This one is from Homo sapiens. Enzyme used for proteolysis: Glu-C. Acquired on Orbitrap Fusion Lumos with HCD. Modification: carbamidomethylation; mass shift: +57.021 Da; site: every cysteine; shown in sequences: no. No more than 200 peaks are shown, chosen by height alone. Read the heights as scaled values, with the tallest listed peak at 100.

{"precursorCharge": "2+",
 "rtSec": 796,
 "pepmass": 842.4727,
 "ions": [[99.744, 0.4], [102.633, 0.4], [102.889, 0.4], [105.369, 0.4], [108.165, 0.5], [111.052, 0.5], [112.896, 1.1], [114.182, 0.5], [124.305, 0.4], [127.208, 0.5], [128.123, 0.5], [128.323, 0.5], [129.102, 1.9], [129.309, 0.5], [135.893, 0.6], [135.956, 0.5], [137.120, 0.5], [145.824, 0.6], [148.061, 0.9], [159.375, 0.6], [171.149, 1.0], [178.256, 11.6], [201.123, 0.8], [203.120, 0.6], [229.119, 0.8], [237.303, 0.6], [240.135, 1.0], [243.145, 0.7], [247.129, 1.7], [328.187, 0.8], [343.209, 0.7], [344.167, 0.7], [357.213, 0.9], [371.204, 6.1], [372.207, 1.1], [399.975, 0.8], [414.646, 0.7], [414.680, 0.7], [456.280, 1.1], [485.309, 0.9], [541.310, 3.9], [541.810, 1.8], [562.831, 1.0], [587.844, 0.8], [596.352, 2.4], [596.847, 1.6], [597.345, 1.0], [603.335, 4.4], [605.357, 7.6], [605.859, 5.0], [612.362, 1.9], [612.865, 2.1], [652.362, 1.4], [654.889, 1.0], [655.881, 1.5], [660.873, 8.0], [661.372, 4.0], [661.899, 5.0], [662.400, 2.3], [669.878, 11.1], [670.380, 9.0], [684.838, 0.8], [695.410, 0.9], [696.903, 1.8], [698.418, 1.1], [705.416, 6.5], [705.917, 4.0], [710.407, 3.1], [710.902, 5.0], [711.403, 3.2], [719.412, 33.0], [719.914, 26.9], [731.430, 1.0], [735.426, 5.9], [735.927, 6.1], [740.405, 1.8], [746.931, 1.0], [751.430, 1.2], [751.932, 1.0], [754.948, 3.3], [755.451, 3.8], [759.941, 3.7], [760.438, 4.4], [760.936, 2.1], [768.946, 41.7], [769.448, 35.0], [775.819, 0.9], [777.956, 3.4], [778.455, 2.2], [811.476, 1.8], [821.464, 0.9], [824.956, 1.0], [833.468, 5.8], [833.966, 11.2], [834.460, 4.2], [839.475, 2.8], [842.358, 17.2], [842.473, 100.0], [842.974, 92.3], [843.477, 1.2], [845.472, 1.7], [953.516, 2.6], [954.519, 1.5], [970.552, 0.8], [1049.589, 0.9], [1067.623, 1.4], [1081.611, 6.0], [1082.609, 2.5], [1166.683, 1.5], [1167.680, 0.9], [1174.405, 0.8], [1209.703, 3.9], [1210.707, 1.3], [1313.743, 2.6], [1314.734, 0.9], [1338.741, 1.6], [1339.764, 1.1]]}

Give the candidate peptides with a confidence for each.
VDRPGSKVNKKEVVE
Confidence: 0.99

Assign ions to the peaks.
148.061 y1; 247.129 y2; 603.335 y5; 731.430 y6; 845.472 y7; 1313.743 y12; 735.426 y13^2+; 371.204 b3; 740.405 b7; 839.475 b8; 953.516 b9; 1081.611 b10; 541.310 b10^2+; 1209.703 b11; 605.357 b11^2+; 1338.741 b12; 669.878 b12^2+; 719.412 b13^2+; 768.946 b14^2+; 229.119 y2-H2O; 328.187 y3-H2O; 821.464 b8-H2O; 596.352 b11-H2O^2+; 660.873 b12-H2O^2+; 710.407 b13-H2O^2+; 710.902 b13-NH3^2+; 759.941 b14-H2O^2+; 760.438 b14-NH3^2+; 343.209 a3; 811.476 a8; 833.468 precursor-H2O^2+; 833.966 precursor-NH3^2+; 842.473 precursor^2+; 243.145 internal NK; 357.213 internal KEV; 456.280 internal KEVV; 485.309 internal KKEV; 372.207 b3 isotope; 541.810 b10^2+ isotope; 605.859 b11^2+ isotope; 661.372 b12-H2O^2+ isotope; 670.380 b12^2+ isotope; 711.403 b13-NH3^2+ isotope; 719.914 b13^2+ isotope; 735.927 y13^2+ isotope; 760.936 b14-NH3^2+ isotope; 769.448 b14^2+ isotope; 834.460 precursor-NH3^2+ isotope; 842.974 precursor^2+ isotope; 843.477 precursor^2+ 2nd isotope; 954.519 b9 isotope; 1082.609 b10 isotope; 1210.707 b11 isotope

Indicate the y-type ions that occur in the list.
y1, y2, y5, y6, y7, y12 and y13.